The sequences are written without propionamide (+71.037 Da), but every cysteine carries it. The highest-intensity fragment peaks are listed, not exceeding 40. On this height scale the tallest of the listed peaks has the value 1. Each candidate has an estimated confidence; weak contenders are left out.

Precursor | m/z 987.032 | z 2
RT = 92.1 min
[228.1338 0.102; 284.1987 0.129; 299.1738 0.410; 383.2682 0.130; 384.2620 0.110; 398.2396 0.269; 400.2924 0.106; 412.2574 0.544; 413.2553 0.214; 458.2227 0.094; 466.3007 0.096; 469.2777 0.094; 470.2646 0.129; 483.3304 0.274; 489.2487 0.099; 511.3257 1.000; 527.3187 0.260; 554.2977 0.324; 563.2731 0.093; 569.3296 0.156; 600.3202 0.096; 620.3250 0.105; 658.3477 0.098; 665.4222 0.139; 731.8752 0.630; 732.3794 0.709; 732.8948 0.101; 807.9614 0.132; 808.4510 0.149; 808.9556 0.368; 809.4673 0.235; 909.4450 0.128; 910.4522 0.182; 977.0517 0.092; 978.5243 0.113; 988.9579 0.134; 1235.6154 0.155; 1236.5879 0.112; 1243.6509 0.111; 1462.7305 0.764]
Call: VQALVPPVVACVGDPFYK (0.70) or other (0.30)
Observed mass: 1972.049 Da
Annotation: {"b5": 511.3257, "y13": 1462.7305, "y13(2+) 13C": 732.3794, "y13(2+)": 731.8752, "b4": 412.2574, "b3": 299.1738, "y4": 554.2977, "a5": 483.3304, "int. ALV": 284.1987, "parent-NH3(2+)": 978.5243, "a4": 384.2620, "b2": 228.1338}

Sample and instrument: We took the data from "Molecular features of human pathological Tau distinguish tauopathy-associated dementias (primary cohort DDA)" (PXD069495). Sampled organism(s): Homo sapiens. Sample details: material: cerebral cortex; clinical group: chronic traumatic encephalopathy; extract: sarkosyl-insoluble fraction. Digest: trypsin. The instrument used was timsTOF Pro.